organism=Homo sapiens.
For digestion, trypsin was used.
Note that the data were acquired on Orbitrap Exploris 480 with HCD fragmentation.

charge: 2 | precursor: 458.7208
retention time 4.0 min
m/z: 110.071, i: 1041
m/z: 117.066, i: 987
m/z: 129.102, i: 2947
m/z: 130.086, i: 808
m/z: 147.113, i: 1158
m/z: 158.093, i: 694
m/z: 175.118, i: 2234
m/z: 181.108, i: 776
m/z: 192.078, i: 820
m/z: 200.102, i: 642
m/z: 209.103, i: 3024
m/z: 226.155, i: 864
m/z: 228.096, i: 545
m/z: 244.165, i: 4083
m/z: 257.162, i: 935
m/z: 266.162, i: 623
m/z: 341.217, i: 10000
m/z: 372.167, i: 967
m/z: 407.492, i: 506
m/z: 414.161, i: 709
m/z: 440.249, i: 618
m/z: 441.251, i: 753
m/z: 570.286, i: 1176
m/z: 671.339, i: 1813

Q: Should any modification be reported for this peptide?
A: Modifications to report: none.

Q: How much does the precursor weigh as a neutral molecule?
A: The neutral mass is 915.427 Da, from (m/z − 1.00728) × 2.

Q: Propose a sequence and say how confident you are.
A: GSTTNDPPK (high)

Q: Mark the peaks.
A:
- 117.066: a2
- 129.102: y1-H2O
- 130.086: y1-NH3
- 147.113: y1
- 226.155: y2-H2O
- 228.096: b3-H2O
- 244.165: y2
- 341.217: y3
- 570.286: y5
- 671.339: y6